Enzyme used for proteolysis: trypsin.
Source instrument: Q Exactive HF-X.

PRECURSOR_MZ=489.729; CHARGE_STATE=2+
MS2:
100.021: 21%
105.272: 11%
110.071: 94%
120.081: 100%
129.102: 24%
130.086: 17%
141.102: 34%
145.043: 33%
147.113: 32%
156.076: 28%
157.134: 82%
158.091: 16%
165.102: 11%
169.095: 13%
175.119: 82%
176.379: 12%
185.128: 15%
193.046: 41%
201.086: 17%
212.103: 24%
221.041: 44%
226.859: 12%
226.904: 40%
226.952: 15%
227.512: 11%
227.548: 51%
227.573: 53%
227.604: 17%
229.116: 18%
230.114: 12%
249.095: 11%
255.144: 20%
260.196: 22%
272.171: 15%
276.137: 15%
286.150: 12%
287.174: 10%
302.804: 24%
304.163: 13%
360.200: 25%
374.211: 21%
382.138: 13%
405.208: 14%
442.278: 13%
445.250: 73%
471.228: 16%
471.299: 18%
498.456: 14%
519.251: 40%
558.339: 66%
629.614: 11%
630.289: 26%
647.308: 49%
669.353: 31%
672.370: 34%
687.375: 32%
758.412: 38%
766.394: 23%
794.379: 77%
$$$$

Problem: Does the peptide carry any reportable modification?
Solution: Yes. Reportable: methylthio (MMTS) blocking on C2.

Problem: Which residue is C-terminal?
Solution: R (arginine).

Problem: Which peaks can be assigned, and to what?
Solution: y1-NH3 (158.091); y1 (175.119); a2 (193.046); b2 (221.041); y2-NH3 (286.150); y3 (374.211); y4 (445.250); y5 (558.339); y6 (687.375); y7 (758.412)

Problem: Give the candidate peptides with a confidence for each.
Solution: AC[Methylthio]AEIAAQR (firm)

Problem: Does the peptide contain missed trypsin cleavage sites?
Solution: No site was missed.

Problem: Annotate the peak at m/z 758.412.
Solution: The peak at m/z 758.412 is the ion y7, which here means the last 7 residues (AEIAAQR), charge 1+.